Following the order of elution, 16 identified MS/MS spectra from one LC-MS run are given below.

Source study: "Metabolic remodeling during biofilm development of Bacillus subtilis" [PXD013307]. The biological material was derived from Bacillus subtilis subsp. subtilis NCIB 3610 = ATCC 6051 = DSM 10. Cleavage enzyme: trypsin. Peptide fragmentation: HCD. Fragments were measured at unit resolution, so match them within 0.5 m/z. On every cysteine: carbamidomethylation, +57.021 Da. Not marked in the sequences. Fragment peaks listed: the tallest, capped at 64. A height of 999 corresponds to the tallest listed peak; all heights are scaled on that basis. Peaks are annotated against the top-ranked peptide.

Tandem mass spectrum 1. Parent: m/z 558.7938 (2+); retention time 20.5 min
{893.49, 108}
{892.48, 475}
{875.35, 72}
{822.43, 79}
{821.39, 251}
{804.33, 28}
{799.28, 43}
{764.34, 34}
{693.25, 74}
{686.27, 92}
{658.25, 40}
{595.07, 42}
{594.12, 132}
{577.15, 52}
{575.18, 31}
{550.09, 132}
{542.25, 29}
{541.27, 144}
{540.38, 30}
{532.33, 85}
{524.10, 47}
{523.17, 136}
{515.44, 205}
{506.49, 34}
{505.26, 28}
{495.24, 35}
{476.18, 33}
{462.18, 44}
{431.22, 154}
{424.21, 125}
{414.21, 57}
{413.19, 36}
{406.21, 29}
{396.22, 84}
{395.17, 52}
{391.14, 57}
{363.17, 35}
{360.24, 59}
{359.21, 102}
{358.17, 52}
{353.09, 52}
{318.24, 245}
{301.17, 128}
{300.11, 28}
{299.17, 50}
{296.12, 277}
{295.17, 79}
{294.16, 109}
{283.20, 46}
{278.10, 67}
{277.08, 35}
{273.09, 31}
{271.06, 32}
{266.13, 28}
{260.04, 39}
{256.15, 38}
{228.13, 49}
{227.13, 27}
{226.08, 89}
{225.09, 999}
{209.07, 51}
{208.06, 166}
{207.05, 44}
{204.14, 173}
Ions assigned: y2 at 204.14, y3 at 318.24, y4 at 431.22, y7 at 764.34, y8 at 821.39, y9 at 892.48, y10 2+ at 515.44, b2 at 225.09, b3 at 296.12, b4 at 353.09, b5 at 424.21, b6 at 523.17, b7 at 686.27, b8 at 799.28, y3-NH3 at 301.17, y4-H2O at 413.19, y4-NH3 at 414.21, b2-H2O at 207.05, b2-NH3 at 208.06, b3-H2O at 278.10, b5-H2O at 406.21, b6-H2O at 505.26, a6 at 495.24, prec-H2O 2+ at 550.09, b6 iso1 at 524.10, y8 iso1 at 822.43, y9 iso1 at 893.49
Putative peptide: SHAGAVYLNGK [0.99]
Molecular formula: C49H77N15O15
Species: Bacillus subtilis

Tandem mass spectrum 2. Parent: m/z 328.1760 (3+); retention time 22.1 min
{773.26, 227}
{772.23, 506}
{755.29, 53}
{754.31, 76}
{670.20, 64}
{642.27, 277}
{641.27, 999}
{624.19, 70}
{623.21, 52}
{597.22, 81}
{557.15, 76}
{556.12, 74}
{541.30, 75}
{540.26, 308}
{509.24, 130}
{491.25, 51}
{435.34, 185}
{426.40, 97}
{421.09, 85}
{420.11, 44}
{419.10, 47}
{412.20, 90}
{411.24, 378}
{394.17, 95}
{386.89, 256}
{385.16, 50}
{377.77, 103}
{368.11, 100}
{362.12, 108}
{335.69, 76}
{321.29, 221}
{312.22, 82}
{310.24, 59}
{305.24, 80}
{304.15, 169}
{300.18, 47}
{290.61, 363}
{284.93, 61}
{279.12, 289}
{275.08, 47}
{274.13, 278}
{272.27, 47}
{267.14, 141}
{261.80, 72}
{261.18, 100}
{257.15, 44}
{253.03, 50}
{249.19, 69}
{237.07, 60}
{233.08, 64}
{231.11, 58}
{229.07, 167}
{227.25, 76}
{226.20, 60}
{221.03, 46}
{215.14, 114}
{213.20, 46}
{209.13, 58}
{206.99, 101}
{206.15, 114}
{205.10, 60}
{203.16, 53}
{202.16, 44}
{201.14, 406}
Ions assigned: y2 at 274.13, y3 at 411.24, y3 2+ at 206.15, y4 at 540.26, y5 at 641.27, y5 2+ at 321.29, y6 at 772.23, y6 2+ at 386.89, y7 2+ at 435.34, y7 3+ at 290.61, y2-NH3 at 257.15, y3-NH3 at 394.17, y5-H2O 2+ at 312.22, y6-H2O 2+ at 377.77, y3 iso1 at 412.20, y4 iso1 at 541.30, y5 iso1 at 642.27, y6 iso1 at 773.26
Putative peptide: LPMTEHVR [0.99]
Molecular formula: C42H71N13O12S
Species: Bacillus subtilis

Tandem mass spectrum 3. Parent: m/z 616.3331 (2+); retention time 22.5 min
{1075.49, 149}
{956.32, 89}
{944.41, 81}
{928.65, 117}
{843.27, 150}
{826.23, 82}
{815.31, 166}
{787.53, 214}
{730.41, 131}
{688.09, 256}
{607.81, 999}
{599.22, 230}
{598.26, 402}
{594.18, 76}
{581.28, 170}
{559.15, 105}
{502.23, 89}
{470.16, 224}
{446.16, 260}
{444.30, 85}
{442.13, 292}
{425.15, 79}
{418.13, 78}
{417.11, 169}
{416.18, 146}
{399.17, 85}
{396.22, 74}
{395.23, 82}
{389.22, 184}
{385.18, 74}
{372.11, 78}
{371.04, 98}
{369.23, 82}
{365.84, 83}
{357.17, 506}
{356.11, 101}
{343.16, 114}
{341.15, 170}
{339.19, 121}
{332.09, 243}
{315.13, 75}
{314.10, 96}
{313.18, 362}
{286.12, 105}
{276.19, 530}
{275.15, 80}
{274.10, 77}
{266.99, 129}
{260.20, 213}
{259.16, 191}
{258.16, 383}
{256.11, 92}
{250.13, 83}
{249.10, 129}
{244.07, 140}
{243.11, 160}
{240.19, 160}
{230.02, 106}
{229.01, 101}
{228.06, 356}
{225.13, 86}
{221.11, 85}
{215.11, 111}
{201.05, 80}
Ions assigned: y2 at 276.19, y4 at 502.23, y5 at 559.15, y7 at 815.31, y8 at 944.41, y9 at 1075.49, b3 at 417.11, b6 at 730.41, b7 at 843.27, b8 at 956.32, y2-H2O at 258.16, b3-H2O at 399.17, b7-NH3 at 826.23, a2 at 260.20, y3 or a3 at 389.22
Putative peptide: RMEQQGLITR [0.99]
Molecular formula: C50H90N18O16S
Species: Bacillus subtilis

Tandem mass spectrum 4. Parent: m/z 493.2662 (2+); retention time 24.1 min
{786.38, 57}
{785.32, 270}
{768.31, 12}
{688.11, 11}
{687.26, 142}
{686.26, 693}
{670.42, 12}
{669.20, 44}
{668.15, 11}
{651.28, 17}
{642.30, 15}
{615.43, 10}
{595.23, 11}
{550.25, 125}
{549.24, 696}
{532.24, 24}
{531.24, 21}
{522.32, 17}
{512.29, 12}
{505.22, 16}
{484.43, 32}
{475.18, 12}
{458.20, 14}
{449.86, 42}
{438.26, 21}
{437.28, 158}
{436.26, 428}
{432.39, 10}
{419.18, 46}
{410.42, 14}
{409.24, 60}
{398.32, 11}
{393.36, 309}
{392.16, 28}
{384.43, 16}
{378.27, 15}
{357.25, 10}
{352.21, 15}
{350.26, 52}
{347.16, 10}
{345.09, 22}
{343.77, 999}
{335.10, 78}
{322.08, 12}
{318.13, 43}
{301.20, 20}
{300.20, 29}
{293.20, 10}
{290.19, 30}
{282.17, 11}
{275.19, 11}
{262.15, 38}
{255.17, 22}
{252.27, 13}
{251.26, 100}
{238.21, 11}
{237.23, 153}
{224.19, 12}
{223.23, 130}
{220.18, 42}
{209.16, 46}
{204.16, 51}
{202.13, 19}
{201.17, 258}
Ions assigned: y2 at 335.10, y3 at 436.26, y4 at 549.24, y5 at 686.26, y5 2+ at 343.77, y6 at 785.32, y6 2+ at 393.36, y7 2+ at 449.86, b2 at 201.17, b3 at 300.20, y2-NH3 at 318.13, y4-H2O at 531.24, y5-NH3 at 669.20, a4 at 409.24, y5 iso1 at 687.26, y6 iso1 at 786.38
Putative peptide: SLVHITCR [0.99]
Molecular formula: C41H72N14O12S
Species: Bacillus subtilis

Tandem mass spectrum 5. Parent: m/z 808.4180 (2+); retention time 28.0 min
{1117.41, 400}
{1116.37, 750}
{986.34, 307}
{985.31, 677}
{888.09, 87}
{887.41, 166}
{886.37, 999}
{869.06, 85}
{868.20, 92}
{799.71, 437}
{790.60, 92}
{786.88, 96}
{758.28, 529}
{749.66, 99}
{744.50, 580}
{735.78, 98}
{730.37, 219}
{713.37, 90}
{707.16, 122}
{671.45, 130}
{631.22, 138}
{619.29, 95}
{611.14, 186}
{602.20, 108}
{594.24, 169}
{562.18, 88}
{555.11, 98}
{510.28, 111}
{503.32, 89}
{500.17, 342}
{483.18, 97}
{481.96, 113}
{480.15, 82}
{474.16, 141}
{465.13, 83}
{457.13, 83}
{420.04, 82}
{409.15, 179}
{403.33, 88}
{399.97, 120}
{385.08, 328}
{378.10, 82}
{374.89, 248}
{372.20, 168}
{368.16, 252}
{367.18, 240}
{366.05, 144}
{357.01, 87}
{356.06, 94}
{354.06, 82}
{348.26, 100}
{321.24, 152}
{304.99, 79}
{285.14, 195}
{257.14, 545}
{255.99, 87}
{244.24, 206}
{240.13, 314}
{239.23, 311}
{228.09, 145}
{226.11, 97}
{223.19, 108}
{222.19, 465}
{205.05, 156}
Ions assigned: y3 at 409.15, y4 at 510.28, y5 at 611.14, y6 at 758.28, y7 at 886.37, y8 at 985.31, y9 at 1116.37, y12 2+ at 744.50, b2 at 257.14, b3 at 385.08, b4 at 500.17, b5 at 631.22, b6 at 730.37, y5-NH3 at 594.24, b2-H2O at 239.23, b2-NH3 at 240.13, b3-H2O at 367.18, b3-NH3 at 368.16, prec-H2O 2+ at 799.71, y7 iso1 at 887.41, y8 iso1 at 986.34, y9 iso1 at 1117.41
Putative peptide: KKQDMVQFTTAYR [0.99]
Molecular formula: C71H114N20O21S
Species: Bacillus subtilis

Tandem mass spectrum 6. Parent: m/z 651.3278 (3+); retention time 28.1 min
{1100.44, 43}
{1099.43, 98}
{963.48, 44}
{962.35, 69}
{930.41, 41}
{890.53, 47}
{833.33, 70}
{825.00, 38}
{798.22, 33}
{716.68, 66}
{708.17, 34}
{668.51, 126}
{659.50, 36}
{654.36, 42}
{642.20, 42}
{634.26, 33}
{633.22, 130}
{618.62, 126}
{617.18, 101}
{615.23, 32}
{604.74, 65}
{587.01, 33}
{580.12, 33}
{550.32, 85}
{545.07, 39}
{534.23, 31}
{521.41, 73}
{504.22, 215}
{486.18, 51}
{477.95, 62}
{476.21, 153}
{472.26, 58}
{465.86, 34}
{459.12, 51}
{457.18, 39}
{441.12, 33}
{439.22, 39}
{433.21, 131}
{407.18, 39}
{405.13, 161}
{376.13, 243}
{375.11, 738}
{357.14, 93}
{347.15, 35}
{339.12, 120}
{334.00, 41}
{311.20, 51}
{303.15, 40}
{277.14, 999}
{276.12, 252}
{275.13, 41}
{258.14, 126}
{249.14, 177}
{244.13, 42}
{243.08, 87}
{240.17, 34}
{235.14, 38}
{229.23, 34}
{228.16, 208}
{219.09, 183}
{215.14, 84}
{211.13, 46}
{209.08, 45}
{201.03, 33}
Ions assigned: y2 at 276.12, y3 at 407.18, y5 at 617.18, b5 at 633.22, b7 at 833.33, b8 at 962.35, b9 at 1099.43, b9 2+ at 550.32, b10 2+ at 618.62, b11 2+ at 668.51, b12 2+ at 716.68, y2-H2O at 258.14, b5-H2O at 615.23, b5 iso1 at 634.26, b8 iso1 at 963.48, b9 iso1 at 1100.44
Putative peptide: RLEAYAEEHHVPIMEK [0.99]
Molecular formula: C86H134N24O26S
Species: Bacillus subtilis

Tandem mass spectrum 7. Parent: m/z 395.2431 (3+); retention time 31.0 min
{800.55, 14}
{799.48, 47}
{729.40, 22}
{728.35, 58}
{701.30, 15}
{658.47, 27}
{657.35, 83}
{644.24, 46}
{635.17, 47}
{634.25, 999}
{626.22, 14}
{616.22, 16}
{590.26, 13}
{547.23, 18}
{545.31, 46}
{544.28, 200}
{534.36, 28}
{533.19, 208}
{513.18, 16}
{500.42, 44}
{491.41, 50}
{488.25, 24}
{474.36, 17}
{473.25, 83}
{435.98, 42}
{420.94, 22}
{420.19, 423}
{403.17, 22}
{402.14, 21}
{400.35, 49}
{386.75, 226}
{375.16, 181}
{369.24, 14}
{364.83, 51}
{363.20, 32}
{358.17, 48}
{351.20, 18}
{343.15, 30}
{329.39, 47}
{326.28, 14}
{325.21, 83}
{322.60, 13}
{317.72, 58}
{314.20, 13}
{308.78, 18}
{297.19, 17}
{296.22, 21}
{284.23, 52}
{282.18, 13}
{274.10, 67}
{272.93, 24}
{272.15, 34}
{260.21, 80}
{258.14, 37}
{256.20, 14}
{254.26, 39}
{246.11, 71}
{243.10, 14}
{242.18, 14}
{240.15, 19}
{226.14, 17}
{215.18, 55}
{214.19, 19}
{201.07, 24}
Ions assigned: y4 at 473.25, y5 at 544.28, y6 at 657.35, y7 at 728.35, y7 2+ at 364.83, y8 at 799.48, y8 2+ at 400.35, y10 2+ at 500.42, y4 iso1 at 474.36, y5 iso1 at 545.31, y6 iso1 at 658.47, y7 iso1 at 729.40, y8 iso1 at 800.55
Putative peptide: AIEAAAIAGIKR [0.90]
Molecular formula: C52H94N16O15
Species: Bacillus subtilis

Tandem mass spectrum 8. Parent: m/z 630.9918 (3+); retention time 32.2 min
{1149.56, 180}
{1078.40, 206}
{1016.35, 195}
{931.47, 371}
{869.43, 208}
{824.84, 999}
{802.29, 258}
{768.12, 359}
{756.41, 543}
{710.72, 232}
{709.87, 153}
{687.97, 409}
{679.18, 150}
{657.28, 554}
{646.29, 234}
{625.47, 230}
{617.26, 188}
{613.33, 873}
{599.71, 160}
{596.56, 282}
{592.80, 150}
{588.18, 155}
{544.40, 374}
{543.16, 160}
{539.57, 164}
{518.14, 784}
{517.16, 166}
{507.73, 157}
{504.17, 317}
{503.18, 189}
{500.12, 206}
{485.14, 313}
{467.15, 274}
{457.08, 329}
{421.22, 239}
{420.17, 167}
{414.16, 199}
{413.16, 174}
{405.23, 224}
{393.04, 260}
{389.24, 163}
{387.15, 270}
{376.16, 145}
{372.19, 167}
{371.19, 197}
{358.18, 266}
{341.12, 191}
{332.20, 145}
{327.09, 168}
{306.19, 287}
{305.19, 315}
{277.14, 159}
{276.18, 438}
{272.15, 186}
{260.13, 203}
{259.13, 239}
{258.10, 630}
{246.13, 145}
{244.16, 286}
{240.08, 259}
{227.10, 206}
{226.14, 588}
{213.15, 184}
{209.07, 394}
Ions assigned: y2 at 276.18, y3 at 405.23, y4 at 518.14, y12 2+ at 709.87, y14 2+ at 824.84, b2 at 244.16, b3 at 358.18, y2-H2O at 258.10, y3-H2O at 387.15, b2-H2O at 226.14, b3-NH3 at 341.12
Putative peptide: DKNDQSVRPVFSIEEK [0.99]
Molecular formula: C81H131N23O29
Species: Bacillus subtilis

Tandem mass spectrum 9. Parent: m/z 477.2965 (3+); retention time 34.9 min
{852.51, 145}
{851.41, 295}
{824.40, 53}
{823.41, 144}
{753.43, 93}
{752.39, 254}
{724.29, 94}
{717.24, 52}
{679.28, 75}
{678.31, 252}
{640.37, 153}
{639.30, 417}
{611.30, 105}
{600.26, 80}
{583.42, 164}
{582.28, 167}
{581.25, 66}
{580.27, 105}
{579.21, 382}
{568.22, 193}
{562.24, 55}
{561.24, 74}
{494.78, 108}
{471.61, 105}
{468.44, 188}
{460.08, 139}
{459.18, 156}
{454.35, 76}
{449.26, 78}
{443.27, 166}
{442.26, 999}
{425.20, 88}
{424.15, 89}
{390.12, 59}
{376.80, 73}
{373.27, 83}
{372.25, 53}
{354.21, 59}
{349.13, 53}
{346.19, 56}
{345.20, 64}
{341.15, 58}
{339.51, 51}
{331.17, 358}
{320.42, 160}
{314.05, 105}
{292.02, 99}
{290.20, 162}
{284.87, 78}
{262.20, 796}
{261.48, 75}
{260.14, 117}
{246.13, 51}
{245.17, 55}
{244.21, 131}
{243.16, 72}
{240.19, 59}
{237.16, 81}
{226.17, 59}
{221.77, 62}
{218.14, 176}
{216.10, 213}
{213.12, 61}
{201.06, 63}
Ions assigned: y3 at 345.20, y4 at 442.26, y5 at 579.21, y5 2+ at 290.20, y6 at 678.31, b3 at 341.15, b4 at 454.35, b5 at 568.22, b6 at 639.30, b7 at 752.39, b7 2+ at 376.80, b8 at 851.41, b9 2+ at 494.78, y4-H2O at 424.15, y5-H2O at 561.24, y4 iso1 at 443.27, y5 iso1 at 580.27, b6 iso1 at 640.37, y6 iso1 at 679.28, b7 iso1 at 753.43, b8 iso1 at 852.51
Putative peptide: RLALNAIVHPAVR [0.99]
Molecular formula: C64H112N22O15
Species: Bacillus subtilis

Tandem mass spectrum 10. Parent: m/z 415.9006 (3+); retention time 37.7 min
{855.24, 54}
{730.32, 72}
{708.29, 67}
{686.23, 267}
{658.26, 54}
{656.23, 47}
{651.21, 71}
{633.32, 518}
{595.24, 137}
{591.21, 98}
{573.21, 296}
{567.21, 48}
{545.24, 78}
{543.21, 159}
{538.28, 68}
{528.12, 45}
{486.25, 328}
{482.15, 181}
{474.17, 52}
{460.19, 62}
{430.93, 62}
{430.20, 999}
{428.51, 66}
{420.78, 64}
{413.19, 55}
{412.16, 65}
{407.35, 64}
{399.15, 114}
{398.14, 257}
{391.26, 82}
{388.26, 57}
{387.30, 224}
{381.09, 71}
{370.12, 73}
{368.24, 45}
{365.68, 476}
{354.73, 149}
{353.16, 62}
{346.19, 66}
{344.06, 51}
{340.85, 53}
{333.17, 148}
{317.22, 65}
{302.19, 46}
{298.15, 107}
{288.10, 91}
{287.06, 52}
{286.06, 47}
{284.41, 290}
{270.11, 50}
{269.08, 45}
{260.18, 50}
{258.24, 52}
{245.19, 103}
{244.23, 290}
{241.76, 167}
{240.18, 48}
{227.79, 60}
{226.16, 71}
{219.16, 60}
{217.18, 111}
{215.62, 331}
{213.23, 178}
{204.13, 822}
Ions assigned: y2 at 244.23, y3 at 391.26, y4 at 538.28, y5 at 651.21, y9 2+ at 545.24, b2 at 288.10, b3 2+ at 213.23, b4 at 482.15, b4 2+ at 241.76, b5 at 595.24, b5 2+ at 298.15, b6 at 708.29, b6 2+ at 354.73, y2-H2O at 226.16, a2 at 260.18
Putative peptide: RMHGIIFFPK [0.90]
Molecular formula: C60H92N16O11S
Species: Bacillus subtilis

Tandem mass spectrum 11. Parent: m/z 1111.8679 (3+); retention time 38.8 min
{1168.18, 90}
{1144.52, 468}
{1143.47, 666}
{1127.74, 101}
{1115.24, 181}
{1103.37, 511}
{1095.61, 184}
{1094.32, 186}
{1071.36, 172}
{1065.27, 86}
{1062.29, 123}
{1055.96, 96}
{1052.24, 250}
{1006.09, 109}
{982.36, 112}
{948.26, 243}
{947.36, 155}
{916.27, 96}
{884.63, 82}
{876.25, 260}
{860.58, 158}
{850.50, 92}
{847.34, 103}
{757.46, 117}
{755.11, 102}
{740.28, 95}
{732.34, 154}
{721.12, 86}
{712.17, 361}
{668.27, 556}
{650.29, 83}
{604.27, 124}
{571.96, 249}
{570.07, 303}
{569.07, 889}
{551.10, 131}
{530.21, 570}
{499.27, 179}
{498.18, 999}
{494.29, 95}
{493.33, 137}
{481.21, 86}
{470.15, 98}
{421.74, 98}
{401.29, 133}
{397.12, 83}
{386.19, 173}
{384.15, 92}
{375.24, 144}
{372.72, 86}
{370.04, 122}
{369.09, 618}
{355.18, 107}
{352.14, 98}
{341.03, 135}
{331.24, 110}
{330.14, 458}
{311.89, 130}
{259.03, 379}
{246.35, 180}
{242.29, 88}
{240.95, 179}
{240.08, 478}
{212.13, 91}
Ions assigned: y3 at 375.24, y5 at 604.27, y6 at 732.34, y8 at 947.36, y10 at 1143.47, y16 2+ at 884.63, b2 at 240.08, b3 at 369.09, b4 at 498.18, b5 at 569.07, b6 at 668.27, b9 at 982.36, b3-NH3 at 352.14, b6-H2O at 650.29, a2 at 212.13, a3 at 341.03, a4 at 470.15, b3 iso1 at 370.04, b4 iso1 at 499.27, b5 iso1 at 570.07
Putative peptide: [-17.0265]-QQEEAVAQDVLQEDQKPAAEPVSQQTQEAR [0.99]
Molecular formula: C138H221N41O55
Species: Bacillus subtilis

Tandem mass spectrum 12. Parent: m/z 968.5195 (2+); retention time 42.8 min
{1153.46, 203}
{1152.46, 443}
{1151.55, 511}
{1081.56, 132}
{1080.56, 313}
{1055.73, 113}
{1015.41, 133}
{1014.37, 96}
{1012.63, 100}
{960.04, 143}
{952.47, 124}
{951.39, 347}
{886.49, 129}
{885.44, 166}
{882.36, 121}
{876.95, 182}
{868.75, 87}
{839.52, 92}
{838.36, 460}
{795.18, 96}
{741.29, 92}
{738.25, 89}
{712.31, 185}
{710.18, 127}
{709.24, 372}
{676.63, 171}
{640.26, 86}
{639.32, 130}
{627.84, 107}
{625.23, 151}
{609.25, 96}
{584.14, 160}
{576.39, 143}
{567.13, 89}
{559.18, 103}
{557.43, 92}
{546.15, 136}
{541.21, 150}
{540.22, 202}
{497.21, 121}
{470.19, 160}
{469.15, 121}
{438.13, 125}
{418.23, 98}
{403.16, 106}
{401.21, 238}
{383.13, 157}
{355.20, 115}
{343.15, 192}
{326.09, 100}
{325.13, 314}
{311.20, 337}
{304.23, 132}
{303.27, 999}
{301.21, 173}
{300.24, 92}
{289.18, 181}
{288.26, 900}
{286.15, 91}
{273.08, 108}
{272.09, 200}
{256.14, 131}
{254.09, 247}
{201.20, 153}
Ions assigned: y2 at 288.26, y3 at 403.16, y4 at 540.22, y5 at 639.32, y6 at 738.25, y7 at 885.44, y8 at 1014.37, y9 at 1151.55, y9 2+ at 576.39, b3 at 256.14, b4 at 343.15, b6 at 557.43, b4-H2O at 325.13, y9 iso1 at 1152.46
Putative peptide: AIASITLDHEFVVHDIR [0.99]
Molecular formula: C87H138N24O26
Species: Bacillus subtilis

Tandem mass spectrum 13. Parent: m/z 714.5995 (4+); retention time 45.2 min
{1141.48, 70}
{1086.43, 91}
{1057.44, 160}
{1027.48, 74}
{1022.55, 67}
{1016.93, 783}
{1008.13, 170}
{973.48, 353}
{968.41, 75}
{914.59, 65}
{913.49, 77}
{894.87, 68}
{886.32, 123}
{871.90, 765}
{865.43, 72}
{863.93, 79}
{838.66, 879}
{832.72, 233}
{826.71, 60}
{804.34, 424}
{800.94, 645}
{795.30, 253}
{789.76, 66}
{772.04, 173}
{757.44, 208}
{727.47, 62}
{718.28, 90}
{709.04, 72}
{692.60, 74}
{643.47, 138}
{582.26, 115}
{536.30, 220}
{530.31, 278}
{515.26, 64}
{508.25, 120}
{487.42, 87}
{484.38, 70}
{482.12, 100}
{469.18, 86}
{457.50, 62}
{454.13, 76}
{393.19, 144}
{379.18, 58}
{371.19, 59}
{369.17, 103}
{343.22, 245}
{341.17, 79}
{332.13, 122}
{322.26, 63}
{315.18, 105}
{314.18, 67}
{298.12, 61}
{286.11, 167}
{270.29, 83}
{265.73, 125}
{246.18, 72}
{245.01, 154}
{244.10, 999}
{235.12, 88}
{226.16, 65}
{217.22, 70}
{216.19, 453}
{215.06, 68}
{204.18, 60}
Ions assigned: y2 at 204.18, y3 at 332.13, y4 at 469.18, y4 2+ at 235.12, y8 2+ at 484.38, y12 2+ at 692.60, y17 2+ at 1016.93, y20 3+ at 772.04, y21 3+ at 800.94, y22 3+ at 838.66, y23 3+ at 871.90, b2 at 244.10, b3 at 343.22, y3-H2O at 314.18, b2-H2O at 226.16, b6-H2O at 582.26, a2 at 216.19, a5 at 515.26, a3 or y3-NH3 at 315.18
Putative peptide: GWVLSGSHPFQFEMGIDRENVHQGK [0.99]
Molecular formula: C127H187N37O37S
Species: Bacillus subtilis

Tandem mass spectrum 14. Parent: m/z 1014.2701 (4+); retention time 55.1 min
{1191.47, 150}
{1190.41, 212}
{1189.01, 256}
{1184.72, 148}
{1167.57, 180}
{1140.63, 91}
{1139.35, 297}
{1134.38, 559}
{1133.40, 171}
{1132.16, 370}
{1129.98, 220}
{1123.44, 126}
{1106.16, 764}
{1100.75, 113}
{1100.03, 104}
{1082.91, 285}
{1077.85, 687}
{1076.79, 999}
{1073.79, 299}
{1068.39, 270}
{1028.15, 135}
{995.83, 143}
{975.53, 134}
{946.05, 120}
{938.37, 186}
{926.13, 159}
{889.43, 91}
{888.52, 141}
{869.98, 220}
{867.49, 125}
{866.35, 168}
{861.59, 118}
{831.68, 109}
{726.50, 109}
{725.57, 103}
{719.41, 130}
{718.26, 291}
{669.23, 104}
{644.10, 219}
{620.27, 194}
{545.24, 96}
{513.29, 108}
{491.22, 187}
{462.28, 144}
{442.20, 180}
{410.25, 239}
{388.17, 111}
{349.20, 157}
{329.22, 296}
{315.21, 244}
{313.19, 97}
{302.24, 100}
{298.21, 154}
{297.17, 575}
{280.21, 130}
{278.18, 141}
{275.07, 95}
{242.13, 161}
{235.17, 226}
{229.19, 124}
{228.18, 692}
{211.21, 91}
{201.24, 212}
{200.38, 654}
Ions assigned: y2 at 278.18, y4 at 491.22, y5 at 620.27, y7 at 866.35, y15 2+ at 926.13, y17 2+ at 1028.15, y18 2+ at 1076.79, y18 3+ at 718.26, y20 2+ at 1190.41, b2 at 228.18, b3 at 315.21, b6 at 669.23, b3-H2O at 297.17, b4-H2O at 410.25, b11-NH3 at 1184.72, a2 at 200.38
Putative peptide: NISIQLAPHNITVNCLNPGFIATDRYHQFVENVMK [0.90]
Molecular formula: C180H281N51O52S2
Species: Bacillus subtilis

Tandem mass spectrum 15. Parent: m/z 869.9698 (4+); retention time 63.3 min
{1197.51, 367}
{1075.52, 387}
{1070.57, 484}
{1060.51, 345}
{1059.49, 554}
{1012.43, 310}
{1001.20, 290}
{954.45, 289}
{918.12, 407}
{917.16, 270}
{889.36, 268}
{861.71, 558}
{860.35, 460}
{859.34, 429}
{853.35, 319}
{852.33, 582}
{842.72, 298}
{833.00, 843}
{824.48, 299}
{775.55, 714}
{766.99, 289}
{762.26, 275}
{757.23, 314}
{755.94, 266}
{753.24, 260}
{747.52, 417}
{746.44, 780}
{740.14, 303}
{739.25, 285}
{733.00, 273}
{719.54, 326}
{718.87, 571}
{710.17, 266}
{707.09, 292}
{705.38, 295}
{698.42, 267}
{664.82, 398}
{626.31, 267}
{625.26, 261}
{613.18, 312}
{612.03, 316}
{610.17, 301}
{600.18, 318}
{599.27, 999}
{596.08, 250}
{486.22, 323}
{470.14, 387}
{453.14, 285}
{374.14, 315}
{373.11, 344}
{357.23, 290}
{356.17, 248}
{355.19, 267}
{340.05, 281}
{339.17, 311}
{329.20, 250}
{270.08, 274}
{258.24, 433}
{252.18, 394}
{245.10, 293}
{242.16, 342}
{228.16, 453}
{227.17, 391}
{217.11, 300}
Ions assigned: y3 at 373.11, y5 at 599.27, y6 at 746.44, y7 at 859.34, y9 at 1059.49, b13 2+ at 718.87, b14 2+ at 775.55, b16 2+ at 889.36, b17 2+ at 917.16, b17 3+ at 612.03, b20 2+ at 1075.52, y2-H2O at 242.16, y3-H2O at 355.19, y5 iso1 at 600.18, y6 iso1 at 747.52, y9 iso1 at 1060.51
Putative peptide: HNLSDLKEEEAGIINIGVSEPTASLIFPEILK [0.90]
Molecular formula: C156H254N38O51
Species: Bacillus subtilis

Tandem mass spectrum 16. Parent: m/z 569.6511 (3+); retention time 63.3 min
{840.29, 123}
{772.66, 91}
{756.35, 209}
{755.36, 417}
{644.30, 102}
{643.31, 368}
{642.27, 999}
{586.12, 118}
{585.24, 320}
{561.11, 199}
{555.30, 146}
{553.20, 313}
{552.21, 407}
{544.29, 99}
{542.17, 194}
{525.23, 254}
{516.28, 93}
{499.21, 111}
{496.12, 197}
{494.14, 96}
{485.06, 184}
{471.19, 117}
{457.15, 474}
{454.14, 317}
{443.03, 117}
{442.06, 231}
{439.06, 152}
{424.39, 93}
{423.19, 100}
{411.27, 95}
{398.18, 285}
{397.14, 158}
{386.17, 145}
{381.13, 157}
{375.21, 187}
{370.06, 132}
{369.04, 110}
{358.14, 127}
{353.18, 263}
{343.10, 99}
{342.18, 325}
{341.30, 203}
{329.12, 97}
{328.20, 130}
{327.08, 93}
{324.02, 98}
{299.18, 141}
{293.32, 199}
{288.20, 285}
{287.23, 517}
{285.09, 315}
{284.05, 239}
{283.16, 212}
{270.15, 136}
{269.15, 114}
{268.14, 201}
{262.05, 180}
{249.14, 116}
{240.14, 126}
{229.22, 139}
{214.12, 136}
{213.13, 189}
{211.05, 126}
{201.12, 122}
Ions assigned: y2 at 262.05, y3 at 375.21, y5 at 585.24, y6 at 642.27, y7 at 755.36, b3 at 285.09, b4 at 398.18, b5 at 561.11, y3-NH3 at 358.14, y4-NH3 at 471.19, b4-NH3 at 381.13, y5 iso1 at 586.12, y6 iso1 at 643.31, y7 iso1 at 756.35
Putative peptide: ANVLYYDIIGPLIDK [0.99]
Molecular formula: C81H127N17O23
Species: Bacillus subtilis